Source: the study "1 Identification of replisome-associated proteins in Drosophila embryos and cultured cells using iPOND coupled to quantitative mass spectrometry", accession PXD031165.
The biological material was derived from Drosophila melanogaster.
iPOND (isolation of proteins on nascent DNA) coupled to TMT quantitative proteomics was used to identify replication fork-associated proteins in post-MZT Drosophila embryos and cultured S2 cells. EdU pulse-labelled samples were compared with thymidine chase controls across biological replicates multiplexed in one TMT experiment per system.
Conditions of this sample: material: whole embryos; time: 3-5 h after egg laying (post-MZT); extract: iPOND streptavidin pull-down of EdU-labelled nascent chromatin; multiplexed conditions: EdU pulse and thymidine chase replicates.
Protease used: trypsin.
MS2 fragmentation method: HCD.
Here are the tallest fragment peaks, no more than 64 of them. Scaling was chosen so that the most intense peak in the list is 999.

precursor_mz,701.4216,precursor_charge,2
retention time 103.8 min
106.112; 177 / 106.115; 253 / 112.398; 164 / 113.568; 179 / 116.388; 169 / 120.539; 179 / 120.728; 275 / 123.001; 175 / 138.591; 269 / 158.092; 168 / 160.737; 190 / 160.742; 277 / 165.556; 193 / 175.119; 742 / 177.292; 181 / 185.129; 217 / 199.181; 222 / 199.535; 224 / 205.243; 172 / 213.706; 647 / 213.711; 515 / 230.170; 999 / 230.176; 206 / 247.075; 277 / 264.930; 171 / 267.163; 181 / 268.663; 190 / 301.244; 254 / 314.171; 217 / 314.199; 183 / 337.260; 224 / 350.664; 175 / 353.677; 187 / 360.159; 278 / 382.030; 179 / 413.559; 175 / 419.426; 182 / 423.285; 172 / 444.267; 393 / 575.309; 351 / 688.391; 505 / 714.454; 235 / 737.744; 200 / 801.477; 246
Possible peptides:
#1 (tmt)-VDMLLAELLR	very high
Modified residues: a TMT 6/10/11-plex tag on the N-terminus; Calculated monoisotopic mass: 1400.8264 Da; Precursor mass error: +1.6 ppm; Matched intensity: 37%; Cleavages seen: 5 of 9; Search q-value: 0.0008; From protein: Mediator of RNA polymerase II transcription subunit 6 (MED6, Q8MSX2); Taxon: Drosophila melanogaster; Precursor neutral mass: 1400.829 Da; Order taken from the database: V1-D2, A6-L9
Labelled peaks:
106.112; 177 [?] / 106.115; 253 [?] / 112.398; 164 [?] / 113.568; 179 [?] / 116.388; 169 [?] / 120.539; 179 [?] / 120.728; 275 [?] / 123.001; 175 [?] / 138.591; 269 [?] / 158.092; 168 [y1-NH3] / 160.737; 190 [?] / 160.742; 277 [?] / 165.556; 193 [?] / 175.119; 742 [y1] / 177.292; 181 [?] / 185.129; 217 [?] / 199.181; 222 [?] / 199.535; 224 [?] / 205.243; 172 [?] / 213.706; 647 [?] / 213.711; 515 [?] / 230.170; 999 [cleaved tag] / 230.176; 206 [?] / 247.075; 277 [?] / 264.930; 171 [?] / 267.163; 181 [?] / 268.663; 190 [?] / 301.244; 254 [a1] / 314.171; 217 [internal LAE] / 314.199; 183 [?] / 337.260; 224 [?] / 350.664; 175 [?] / 353.677; 187 [?] / 360.159; 278 [internal DML] / 382.030; 179 [?] / 413.559; 175 [?] / 419.426; 182 [?] / 423.285; 172 [?] / 444.267; 393 [b2] / 575.309; 351 [b3] / 688.391; 505 [b4] / 714.454; 235 [y6] / 737.744; 200 [?] / 801.477; 246 [b5]